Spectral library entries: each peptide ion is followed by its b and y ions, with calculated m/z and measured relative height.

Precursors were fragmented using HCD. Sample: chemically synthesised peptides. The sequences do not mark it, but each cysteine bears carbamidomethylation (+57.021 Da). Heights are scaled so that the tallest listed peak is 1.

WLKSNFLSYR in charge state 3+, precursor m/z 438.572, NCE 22
425.21 1.000 <y3>, 538.30 0.294 <y4>, 564.31 0.281 <y9^2>, 507.77 0.165 <y8^2>, 776.41 0.152 <b6>, 388.71 0.076 <b6^2>,
338.18 0.069 <y2>, 269.65 0.061 <y4^2>, 886.44 0.045 <y7>, 629.34 0.044 <b5>, 300.17 0.027 <b2>, 175.12 0.027 <y1>,
213.11 0.026 <y3^2>, 343.19 0.025 <y5^2>, 685.37 0.023 <y5>, 443.72 0.023 <y7^2>, 445.25 0.018 <b7^2>, 315.17 0.007 <b5^2>,
515.30 0.006 <b4>, 488.77 0.005 <b8^2>, 799.41 0.005 <y6>, 889.49 0.003 <b7>

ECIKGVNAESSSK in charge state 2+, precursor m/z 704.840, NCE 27
878.42 1.000 <y9>, 1006.52 0.553 <y10>, 290.08 0.538 <b2>, 640.32 0.260 <y12^2>, 1119.60 0.221 <y11>, 722.33 0.219 <y7>,
560.30 0.202 <y11^2>, 403.16 0.197 <b3>, 503.76 0.184 <y10^2>, 408.21 0.180 <y4>, 537.25 0.089 <y5>, 821.40 0.084 <y8>,
147.11 0.082 <y1>

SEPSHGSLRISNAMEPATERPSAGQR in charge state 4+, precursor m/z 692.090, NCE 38
585.30 1.000 <y11^2>, 743.38 0.862 <y21^3>, 175.12 0.554 <y1>, 850.43 0.488 <y24^3>, 615.32 0.441 <y6>, 851.40 0.397 <y16^2>,
818.08 0.270 <y23^3>, 217.08 0.233 <b2>, 789.06 0.183 <y22^3>, 715.35 0.180 <y13^2>, 750.86 0.141 <y14^2>, 724.37 0.141 <y20^3>,
807.89 0.140 <y15^2>, 649.83 0.119 <y12^2>, 386.21 0.105 <y7^2>, 303.18 0.087 <y2>, 907.94 0.083 <y17^2>, 668.83 0.082 <b13^2>,
576.29 0.073 <b11^2>, 1124.54 0.067 <b21^2>

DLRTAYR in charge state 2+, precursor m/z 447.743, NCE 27
390.23 1.000 <y6^2>, 175.12 0.049 <y1>, 510.27 0.049 <y4>, 720.37 0.043 <b6>, 557.30 0.022 <b5>, 333.69 0.016 <y5^2>,
385.22 0.013 <b3>, 409.22 0.013 <y3>, 229.12 0.012 <b2>, 338.18 0.005 <y2>, 486.27 0.004 <b4>

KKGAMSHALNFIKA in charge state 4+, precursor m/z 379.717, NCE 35
129.10 1.000 <b2^2>, 218.15 0.366 <y2>, 370.70 0.149 <b7^2>, 406.22 0.140 <b8^2>, 331.23 0.116 <y3>, 519.78 0.058 <b10^2>,
239.65 0.047 <y4^2>, 462.76 0.040 <b9^2>, 247.47 0.027 <b7^3>, 478.30 0.024 <y4>, 463.26 0.023 <y13^3>, 257.20 0.019 <b2>,
592.35 0.016 <y5>, 603.33 0.016 <b6>, 271.15 0.013 <b8^3>, 593.31 0.010 <b11^2>, 811.42 0.008 <b8>, 740.39 0.008 <b7>,
516.30 0.006 <b5>, 314.22 0.005 <b3>, 166.12 0.005 <y3^2>, 385.26 0.005 <b4>, 305.18 0.004 <y8^3>, 334.19 0.003 <y9^3>,
193.13 0.003 <b4^2>, 346.86 0.002 <b10^3>, 705.43 0.002 <y6>, 500.78 0.002 <y9^2>

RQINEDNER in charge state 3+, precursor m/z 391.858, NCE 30
285.17 1.000 <b2>, 175.12 0.558 <y1>, 533.23 0.465 <y4>, 398.25 0.378 <b3>, 418.20 0.364 <y3>, 512.29 0.146 <b4>,
304.16 0.144 <y2>, 662.27 0.112 <y5>

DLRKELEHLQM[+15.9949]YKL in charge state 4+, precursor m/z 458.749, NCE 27
442.75 1.000 <b7^2>, 511.27 0.492 <b8^2>, 132.10 0.190 <y1>, 421.57 0.150 <b10^3>, 535.29 0.148 <y12^3>, 705.36 0.134 <b11^2>,
567.82 0.124 <b9^2>, 470.58 0.105 <b11^3>, 631.85 0.103 <b10^2>, 786.90 0.092 <b12^2>, 570.30 0.090 <y4>, 406.22 0.083 <y6^2>,
595.82 0.076 <y9^2>, 321.68 0.074 <b5^2>, 567.63 0.053 <b13^3>, 698.35 0.045 <y5>, 260.20 0.045 <y2>, 539.27 0.038 <y8^2>,
423.26 0.036 <y3>, 660.34 0.033 <y10^2>, 341.19 0.032 <b8^3>, 513.31 0.032 <b4>, 229.12 0.029 <b2>, 572.99 0.027 <y13^3>,
474.75 0.021 <y7^2>, 385.22 0.021 <b3>, 349.68 0.018 <y5^2>, 884.48 0.015 <b7>, 524.93 0.012 <b12^3>, 483.26 0.012 <y11^3>,
378.22 0.010 <b6^2>, 397.55 0.009 <y9^3>

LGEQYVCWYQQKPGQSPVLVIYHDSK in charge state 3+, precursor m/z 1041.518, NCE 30
1217.10 1.000 <y20^2>, 1539.82 0.981 <y14>, 649.29 0.792 <y5>, 762.38 0.684 <y6>, 486.23 0.563 <y4>, 1170.65 0.550 <y10>,
428.21 0.503 <b4>, 1266.64 0.481 <y21^2>, 1044.05 0.477 <y18^2>, 770.41 0.432 <y14^2>, 591.28 0.414 <b5>, 1257.68 0.374 <y11>,
1137.09 0.370 <y19^2>, 300.16 0.365 <b3>, 834.46 0.343 <y15^2>, 690.35 0.335 <b6>, 1348.17 0.327 <y22^2>, 861.45 0.324 <y7>,
974.53 0.270 <y8>, 171.11 0.242 <b2>, 349.17 0.229 <y3>, 962.52 0.206 <y17^2>, 234.14 0.188 <y2>, 850.38 0.176 <b7>,
898.49 0.134 <y16^2>, 1199.52 0.115 <b9>, 1442.76 0.055 <y13>, 585.83 0.053 <y10^2>, 1073.60 0.052 <y9>, 1667.91 0.051 <y15>,
1455.64 0.046 <b11>, 147.11 0.036 <y1>

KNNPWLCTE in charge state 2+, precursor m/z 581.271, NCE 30
249.11 1.000 <y2>, 753.40 0.684 <b6>, 409.14 0.625 <y3>, 148.06 0.478 <y1>, 640.32 0.378 <b5>, 357.19 0.347 <b3>,
913.43 0.235 <b7>, 320.66 0.217 <b5^2>, 805.35 0.166 <y6>, 522.22 0.080 <y4>, 243.15 0.079 <b2>, 454.24 0.069 <b4>,
1014.48 0.065 <b8>, 377.21 0.059 <b6^2>, 457.22 0.018 <b7^2>, 507.74 0.016 <b8^2>, 919.40 0.007 <y7>